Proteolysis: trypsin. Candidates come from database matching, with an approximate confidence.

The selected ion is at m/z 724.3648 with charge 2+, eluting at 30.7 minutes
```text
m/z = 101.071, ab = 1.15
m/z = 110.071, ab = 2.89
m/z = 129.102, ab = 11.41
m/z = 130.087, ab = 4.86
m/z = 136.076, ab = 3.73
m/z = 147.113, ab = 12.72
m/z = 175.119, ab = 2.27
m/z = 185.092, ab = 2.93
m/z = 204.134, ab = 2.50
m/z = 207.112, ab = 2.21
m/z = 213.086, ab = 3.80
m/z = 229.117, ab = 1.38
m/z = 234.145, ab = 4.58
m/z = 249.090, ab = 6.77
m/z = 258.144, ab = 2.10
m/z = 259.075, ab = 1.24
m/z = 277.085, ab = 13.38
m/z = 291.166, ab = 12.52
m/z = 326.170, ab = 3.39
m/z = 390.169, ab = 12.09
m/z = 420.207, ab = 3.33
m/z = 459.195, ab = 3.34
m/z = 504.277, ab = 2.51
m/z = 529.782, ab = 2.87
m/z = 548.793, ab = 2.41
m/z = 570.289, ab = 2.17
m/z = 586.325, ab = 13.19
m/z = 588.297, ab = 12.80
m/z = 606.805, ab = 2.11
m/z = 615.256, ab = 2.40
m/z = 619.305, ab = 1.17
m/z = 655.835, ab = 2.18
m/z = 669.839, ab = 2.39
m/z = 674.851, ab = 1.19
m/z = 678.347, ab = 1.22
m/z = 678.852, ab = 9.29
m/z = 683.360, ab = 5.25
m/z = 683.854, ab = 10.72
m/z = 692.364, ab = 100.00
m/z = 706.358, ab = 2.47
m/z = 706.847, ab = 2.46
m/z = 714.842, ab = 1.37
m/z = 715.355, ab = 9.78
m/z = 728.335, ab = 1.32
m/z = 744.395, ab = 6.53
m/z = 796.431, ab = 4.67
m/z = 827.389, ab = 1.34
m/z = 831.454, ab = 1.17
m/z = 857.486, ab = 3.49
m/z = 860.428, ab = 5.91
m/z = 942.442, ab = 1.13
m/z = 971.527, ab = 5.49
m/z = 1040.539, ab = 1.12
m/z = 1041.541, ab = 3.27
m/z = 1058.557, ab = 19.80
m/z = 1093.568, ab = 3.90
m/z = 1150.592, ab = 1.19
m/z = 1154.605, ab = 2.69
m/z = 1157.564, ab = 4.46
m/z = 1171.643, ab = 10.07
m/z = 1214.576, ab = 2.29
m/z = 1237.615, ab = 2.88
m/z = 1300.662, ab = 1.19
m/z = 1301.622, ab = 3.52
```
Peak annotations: 129.102 is y1-H2O, 130.087 is y1-NH3, 147.113 is y1, 213.086 is b2-CH4SO, 234.145 is y2, 249.090 is a2, 259.075 is b2-H2O, 277.085 is b2, 291.166 is y3, 326.170 is b3-CH4SO, 390.169 is b3, 420.207 is y4, 459.195 is b4-H2O, 529.782 is y10²⁺, 570.289 is y6-H2O, 586.325 is y11²⁺, 588.297 is y6, 692.364 is prec-CH4SO²⁺, 715.355 is prec-H2O²⁺, 744.395 is y7, 796.431 is b7-CH4SO, 857.486 is y8, 860.428 is b7, 971.527 is y9, 1040.539 is y10-H2O, 1041.541 is y10-NH3, 1058.557 is y10, 1093.568 is b10-CH4SO, 1154.605 is y11-NH3, 1157.564 is b10, 1171.643 is y11, 1214.576 is b11, 1237.615 is b12-CH4SO, 1301.622 is b12
First choice: M(+15.99)ELSNLRPAEGSK
Assignment confidence: 0.99
Mods: oxidation on M1
Chemical formula: C59H102N18O22S
Error: +0.9 ppm
Bonds covered: 10 of 12
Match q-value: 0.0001
Neutral mass: 1446.715 Da